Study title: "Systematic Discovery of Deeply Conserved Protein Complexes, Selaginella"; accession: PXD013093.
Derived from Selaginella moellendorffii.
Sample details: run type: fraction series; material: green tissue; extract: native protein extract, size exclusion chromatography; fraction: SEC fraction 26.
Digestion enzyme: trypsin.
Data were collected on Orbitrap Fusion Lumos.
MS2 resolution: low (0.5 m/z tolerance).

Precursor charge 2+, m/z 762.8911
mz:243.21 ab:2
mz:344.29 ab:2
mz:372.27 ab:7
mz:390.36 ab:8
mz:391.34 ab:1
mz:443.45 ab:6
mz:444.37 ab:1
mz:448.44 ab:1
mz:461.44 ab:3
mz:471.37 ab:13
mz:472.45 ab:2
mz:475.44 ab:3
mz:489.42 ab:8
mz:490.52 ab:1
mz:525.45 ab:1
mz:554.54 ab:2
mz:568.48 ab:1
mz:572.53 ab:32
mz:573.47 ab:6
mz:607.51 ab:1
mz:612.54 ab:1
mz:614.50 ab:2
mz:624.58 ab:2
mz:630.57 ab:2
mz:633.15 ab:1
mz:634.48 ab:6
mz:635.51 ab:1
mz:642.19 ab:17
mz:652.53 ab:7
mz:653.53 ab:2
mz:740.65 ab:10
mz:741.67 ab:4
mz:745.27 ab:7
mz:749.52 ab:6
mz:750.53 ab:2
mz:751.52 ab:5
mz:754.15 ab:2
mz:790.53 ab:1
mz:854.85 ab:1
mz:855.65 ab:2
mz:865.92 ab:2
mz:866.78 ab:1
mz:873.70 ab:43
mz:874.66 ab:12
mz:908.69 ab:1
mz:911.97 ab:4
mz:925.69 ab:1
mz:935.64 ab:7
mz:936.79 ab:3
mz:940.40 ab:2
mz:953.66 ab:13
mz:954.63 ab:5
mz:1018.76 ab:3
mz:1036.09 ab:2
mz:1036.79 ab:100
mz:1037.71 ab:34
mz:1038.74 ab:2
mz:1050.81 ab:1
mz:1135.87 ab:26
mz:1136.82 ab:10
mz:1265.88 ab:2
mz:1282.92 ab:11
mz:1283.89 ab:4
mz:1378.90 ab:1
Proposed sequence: ELFVYDWPGGTLK (confidence 99%)
Monoisotopic mass: 1523.7660 Da | Precursor error: +1.1 ppm | Share of listed intensity explained: 87% | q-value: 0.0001 | Order not fixed by the main ion series: E1-L2, D6-W7, G9-K13
Fragment assignments: y9 1036.79; y8 873.70; y9+i 1037.71; y6 572.53; y10 1135.87; y11(2+) 642.19; b7 953.66; b4-18 471.37; y8+i 874.66; y11 1282.92; y10+i 1136.82; y7-18 740.65; b4 489.42; b3 390.36; b3-18 372.27; b7-18 935.64; b5 652.53; y6+i 573.47; b5-18 634.48; b6-18 749.52; b7+i 954.63; y11+i 1283.89; y5 475.44; a4 461.44; y9-18 1018.76; b7-18+i 936.79; a5 624.58; y8-18 855.65; b4-18+i 472.45; b6-18+i 750.53; b5+i 653.53; b5-18+i 635.51; b3+i 391.34; b4+i 490.52